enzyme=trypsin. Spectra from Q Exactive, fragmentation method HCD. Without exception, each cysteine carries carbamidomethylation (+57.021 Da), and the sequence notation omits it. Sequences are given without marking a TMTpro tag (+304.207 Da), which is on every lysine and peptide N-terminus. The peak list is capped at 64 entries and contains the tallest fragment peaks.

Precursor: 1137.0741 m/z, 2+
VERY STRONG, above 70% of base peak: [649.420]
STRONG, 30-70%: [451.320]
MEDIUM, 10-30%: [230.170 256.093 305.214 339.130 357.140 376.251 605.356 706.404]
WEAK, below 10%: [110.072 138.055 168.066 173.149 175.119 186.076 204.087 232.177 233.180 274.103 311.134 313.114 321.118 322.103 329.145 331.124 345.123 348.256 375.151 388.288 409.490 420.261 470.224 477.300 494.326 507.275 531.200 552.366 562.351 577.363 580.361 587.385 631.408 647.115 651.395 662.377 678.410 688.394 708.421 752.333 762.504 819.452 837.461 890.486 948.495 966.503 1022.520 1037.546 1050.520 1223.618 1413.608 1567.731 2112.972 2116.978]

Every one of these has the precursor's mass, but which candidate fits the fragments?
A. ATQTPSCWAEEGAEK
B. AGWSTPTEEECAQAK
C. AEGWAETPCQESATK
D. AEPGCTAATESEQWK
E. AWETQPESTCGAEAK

A = ATQTPSCWAEEGAEK. Count the b and y ions that match: 15 for A, 3 for B, 3 for C, 2 for D and 3 for E.

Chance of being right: 99%
Interpreted peaks: y1 (451.320), b4 (706.404), b1 (376.251), b3 (605.356), intact tag (305.214), y4 (708.421), b2 (477.300), a1 (348.256), y2 (580.361), y5 (837.461), y11 (1567.731), a4 (678.410), y7 (1037.546), y6 (966.503), y2-H2O (562.351), a3 (577.363), b4-H2O (688.394), b7 (1050.520), b6 (890.486), y6-H2O (948.495), y8 (1223.618), PSC internal (345.123), y3 (651.395), a7 (1022.520), PSCW internal (531.200), y5-H2O (819.452)